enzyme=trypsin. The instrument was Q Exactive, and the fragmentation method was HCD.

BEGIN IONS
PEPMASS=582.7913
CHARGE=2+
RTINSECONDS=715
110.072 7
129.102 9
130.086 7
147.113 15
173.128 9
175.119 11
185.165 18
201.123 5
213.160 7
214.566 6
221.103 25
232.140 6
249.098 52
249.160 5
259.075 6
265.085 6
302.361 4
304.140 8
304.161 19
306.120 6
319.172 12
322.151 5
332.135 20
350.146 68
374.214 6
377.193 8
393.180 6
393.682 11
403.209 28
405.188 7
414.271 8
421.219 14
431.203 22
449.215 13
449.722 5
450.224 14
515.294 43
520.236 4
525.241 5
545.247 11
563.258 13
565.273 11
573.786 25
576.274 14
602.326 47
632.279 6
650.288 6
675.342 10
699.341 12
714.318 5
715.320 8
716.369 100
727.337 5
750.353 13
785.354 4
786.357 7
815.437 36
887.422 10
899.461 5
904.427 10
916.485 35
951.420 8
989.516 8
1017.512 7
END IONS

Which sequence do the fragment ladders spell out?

The precursor appears at m/z 582.7913 with charge 2+; its neutral mass is 1163.568 Da.

y ions: C-terminus first, starting mass water plus a proton (19.018):
y1 175.119: +156.101 = R
y2 232.140: +57.021 = G
y3 319.172: +87.032 = S
y5 515.294: +196.122 = a gap, perhaps P + V
y6 602.326: +87.032 = S
y7 716.369: +114.043 = N
y8 815.437: +99.068 = V
y9 916.485: +101.048 = T
Interval from the last y ion to the full peptide (MH+): 248.09 = a gap, perhaps M(+15.99) + T

b series, N-terminal residue first, counted from a proton (1.007):
b2 249.098: +248.091 = a gap, perhaps M(+15.99) + T
b3 350.146: +101.048 = T
b4 449.215: +99.069 = V
b5 563.258: +114.043 = N
b6 650.288: +87.030 = S

That gives [gap 248.091]TVNS[gap 196.122]SGR; these steps do not settle the rest.

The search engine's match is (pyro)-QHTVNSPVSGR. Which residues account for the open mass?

248.091 = (pyro)-QH (calculated 248.091)
196.122 = PV (calculated 196.121)
Its calculated mass is 1163.568 Da, and the precursor gives 1163.568.

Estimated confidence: 0.99
Fragment assignments: 110.072: imm H; 173.128: internal TV-CO; 175.119: y(1); 201.123: internal TV; 221.103: a(2); 232.140: y(2); 249.098: b(2); 319.172: y(3); 322.151: a(3); 332.135: b(3)-H2O; 350.146: b(3); 421.219: a(4); 431.203: b(4)-H2O; 449.215: b(4); 515.294: y(5); 545.247: b(5)-H2O; 563.258: b(5); 573.786: parent-H2O(2+); 602.326: y(6); 632.279: b(6)-H2O; 650.288: b(6); 699.341: y(7)-NH3; 716.369: y(7); 815.437: y(8); 899.461: y(9)-NH3; 916.485: y(9)